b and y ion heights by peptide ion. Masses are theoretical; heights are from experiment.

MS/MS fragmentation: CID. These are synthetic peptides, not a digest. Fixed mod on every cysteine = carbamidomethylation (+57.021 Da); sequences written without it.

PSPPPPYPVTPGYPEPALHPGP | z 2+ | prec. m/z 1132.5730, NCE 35
688.378 ... 25 (y_7)
914.473 ... 25 (y_9)
943.478 ... 200 (y_18²⁺)
992.004 ... 150 (y_19²⁺)
998.004 ... 75 (b_19²⁺)
1033.535 ... 25 (b_10)
1040.531 ... 999 (y_20²⁺)
1084.047 ... 50 (y_21²⁺)
1231.611 ... 75 (y_12)
1528.779 ... 50 (y_15)

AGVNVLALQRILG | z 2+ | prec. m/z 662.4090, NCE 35
302.207 ... 20 (y_3)
342.177 ... 10 (b_4)
441.246 ... 50 (b_5)
458.309 ... 90 (y_4)
511.809 ... 899 (b_10²⁺)
554.330 ... 529 (b_6)
568.351 ... 689 (b_11²⁺)
586.367 ... 90 (y_5)
598.380 ... 30 (y_11²⁺)
625.367 ... 999 (b_7)
626.890 ... 40 (y_12²⁺)
699.451 ... 80 (y_6)
738.451 ... 70 (b_8)
770.488 ... 110 (y_7)
866.509 ... 70 (b_9)
883.572 ... 110 (y_8)
982.641 ... 20 (y_9)
1022.611 ... 110 (b_10)
1135.695 ... 160 (b_11)

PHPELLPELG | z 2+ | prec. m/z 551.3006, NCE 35
189.123 ... 60 (y_2)
235.119 ... 30 (b_2)
318.166 ... 10 (y_3)
392.721 ... 30 (b_7²⁺)
415.219 ... 709 (y_4)
457.243 ... 340 (b_8²⁺)
461.214 ... 30 (b_4)
502.774 ... 20 (y_9²⁺)
513.785 ... 559 (b_9²⁺)
528.303 ... 130 (y_5)
574.298 ... 130 (b_5)
641.387 ... 20 (y_6)
687.382 ... 999 (b_6)
784.435 ... 20 (b_7)
867.482 ... 20 (y_8)
913.478 ... 410 (b_8)

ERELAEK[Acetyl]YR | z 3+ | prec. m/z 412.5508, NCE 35
175.119 ... 100 (y_1)
208.100 ... 30 (b_3²⁺)
254.648 ... 190 (y_3²⁺)
264.642 ... 30 (b_4²⁺)
286.151 ... 280 (b_2)
300.161 ... 390 (b_5²⁺)
319.169 ... 539 (y_4²⁺)
338.182 ... 999 (y_2)
354.687 ... 240 (y_5²⁺)
364.682 ... 240 (b_6²⁺)
449.735 ... 360 (b_7²⁺)
508.288 ... 749 (y_3)
528.278 ... 160 (b_4)
531.267 ... 80 (b_8²⁺)
599.315 ... 230 (b_5)
637.330 ... 779 (y_4)
708.367 ... 60 (y_5)
728.357 ... 60 (b_6)

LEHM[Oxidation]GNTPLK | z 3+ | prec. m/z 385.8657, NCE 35
130.602 ... 40 (y_2²⁺)
147.113 ... 70 (y_1)
179.128 ... 20 (y_3²⁺)
229.652 ... 30 (y_4²⁺)
243.134 ... 60 (b_2)
260.197 ... 30 (y_2)
264.118 ... 20 (b_4²⁺)
349.650 ... 90 (b_6²⁺)
357.250 ... 320 (y_3)
380.193 ... 999 (b_3)
400.174 ... 50 (b_7²⁺)
448.700 ... 200 (b_8²⁺)
457.232 ... 250 (y_8²⁺)
458.297 ... 130 (y_4)
505.242 ... 90 (b_9²⁺)
521.753 ... 230 (y_9²⁺)
527.228 ... 20 (b_4)
572.340 ... 20 (y_5)
584.250 ... 10 (b_5)
629.362 ... 30 (y_6)
698.293 ... 30 (b_6)
776.397 ... 10 (y_7)
799.340 ... 20 (b_7)

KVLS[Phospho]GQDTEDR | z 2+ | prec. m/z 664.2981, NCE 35
228.171 ... 70 (b_2)
290.146 ... 380 (y_2)
341.255 ... 190 (b_3)
382.164 ... 30 (y_6²⁺)
404.684 ... 10 (b_7²⁺)
410.675 ... 470 (y_7²⁺)
419.188 ... 180 (y_3)
455.208 ... 30 (b_8²⁺)
508.253 ... 50 (b_4)
520.236 ... 999 (y_4)
550.716 ... 50 (y_9²⁺)
600.251 ... 150 (y_10²⁺)
635.263 ... 420 (y_5)
693.333 ... 150 (b_6)
763.322 ... 60 (y_6)
808.360 ... 350 (b_7)
820.343 ... 829 (y_7)
909.408 ... 120 (b_8)
987.341 ... 300 (y_8)
1038.450 ... 160 (b_9)
1100.426 ... 100 (y_9)
1153.477 ... 280 (b_10)
1199.494 ... 170 (y_10)

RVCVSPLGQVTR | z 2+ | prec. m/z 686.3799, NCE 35
256.177 ... 55 (b_2)
276.167 ... 96 (y_2)
350.184 ... 68 (b_6²⁺)
375.235 ... 96 (y_3)
406.726 ... 55 (b_7²⁺)
416.207 ... 178 (b_3)
429.246 ... 27 (y_8²⁺)
435.237 ... 123 (b_8²⁺)
499.266 ... 123 (b_9²⁺)
503.294 ... 82 (y_4)
515.276 ... 370 (b_4)
548.800 ... 137 (b_10²⁺)
558.795 ... 55 (y_10²⁺)
560.315 ... 219 (y_5)
599.324 ... 205 (b_11²⁺)
602.308 ... 794 (b_5)
608.329 ... 55 (y_11²⁺)
673.399 ... 55 (y_6)
770.452 ... 848 (y_7)
812.445 ... 999 (b_7)
857.484 ... 821 (y_8)
869.466 ... 452 (b_8)
956.552 ... 493 (y_9)
997.525 ... 972 (b_9)
1096.593 ... 616 (b_10)
1116.583 ... 671 (y_10)
1197.641 ... 821 (b_11)
1215.651 ... 903 (y_11)